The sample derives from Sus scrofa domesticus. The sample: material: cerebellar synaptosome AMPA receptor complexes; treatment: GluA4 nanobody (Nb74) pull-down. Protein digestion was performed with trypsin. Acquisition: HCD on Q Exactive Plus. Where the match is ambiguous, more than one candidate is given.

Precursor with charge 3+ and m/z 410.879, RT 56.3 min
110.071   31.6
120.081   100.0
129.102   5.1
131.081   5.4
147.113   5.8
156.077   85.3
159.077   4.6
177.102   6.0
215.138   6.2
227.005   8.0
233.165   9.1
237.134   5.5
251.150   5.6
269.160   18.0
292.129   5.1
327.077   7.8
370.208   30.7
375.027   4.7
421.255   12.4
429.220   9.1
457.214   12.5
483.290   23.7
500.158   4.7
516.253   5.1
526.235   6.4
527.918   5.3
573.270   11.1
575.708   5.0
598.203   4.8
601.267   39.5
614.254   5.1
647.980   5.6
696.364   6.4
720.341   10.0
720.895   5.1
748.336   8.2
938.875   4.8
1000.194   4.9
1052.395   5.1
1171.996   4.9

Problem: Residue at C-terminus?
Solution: Histidine, i.e. H.

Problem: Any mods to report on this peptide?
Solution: The answer is no.

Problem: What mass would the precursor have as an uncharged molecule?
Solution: The expression (m/z − 1.00728) × 3 evaluates to 1229.615 Da.

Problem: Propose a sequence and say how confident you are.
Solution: DRGGASGFLTLH, probability 99%

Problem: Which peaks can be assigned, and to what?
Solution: 120.081 imm(F), 156.077 y1, 601.267 b7, 110.071 imm(H), 370.208 y3, 483.290 y4, 269.160 y2, 457.214 b5, 573.270 a7, 720.341 a8, 429.220 a5, 748.336 b8, 526.235 b6-H2O, 215.138 internal LT, 251.150 y2-H2O, 131.081 internal AS-CO, 292.129 b7-H2O(2+), 159.077 internal AS

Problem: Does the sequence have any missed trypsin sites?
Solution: 1 found, after R2.

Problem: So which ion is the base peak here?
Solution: The annotation at m/z 120.081 is imm(F), which stands for the immonium ion of phenylalanine.

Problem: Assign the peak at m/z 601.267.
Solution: Peak m/z 601.267 -> b7: the first 7 residues (DRGGASG), charge 1+.

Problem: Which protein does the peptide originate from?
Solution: Voltage-dependent calcium channel gamma-8 subunit (A0A4X1VPU0), residues 322 to 333 (shared; other genes: 4).